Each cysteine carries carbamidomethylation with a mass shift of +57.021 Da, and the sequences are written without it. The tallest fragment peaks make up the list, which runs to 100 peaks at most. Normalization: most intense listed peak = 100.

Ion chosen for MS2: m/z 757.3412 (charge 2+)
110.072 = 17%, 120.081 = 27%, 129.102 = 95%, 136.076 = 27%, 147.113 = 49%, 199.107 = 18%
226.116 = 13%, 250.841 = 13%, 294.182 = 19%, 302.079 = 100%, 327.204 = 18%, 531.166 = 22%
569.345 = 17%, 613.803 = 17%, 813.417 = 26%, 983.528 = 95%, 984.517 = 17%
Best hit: DGDNEGIEDKFFK, near certain, 99%
PTMs: none | Formula: C66H96N16O25 | Precursor mass error: -3.6 ppm | Explained intensity: 62% | Backbone bonds with an ion: 6 of 12 | Neutral mass: 1512.668 Da | Stretches of unproven order: D1-D3, N4-E5, G6-I7, E8-D9, K10-F11
Peak labels: Imm-F = 120.081 | y1-H2O = 129.102 | y1 = 147.113 | y2 = 294.182 | b5 = 531.166 | y4 = 569.345 | y10++ = 613.803 | y6 = 813.417 | y8 = 983.528

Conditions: Species sampled: Arabidopsis thaliana. Experimental condition: strain: Columbia-0; genotype: wild type. The peptides come from proteins digested with trypsin. The fragmentation method was HCD, and the measurements were made on Q Exactive HF.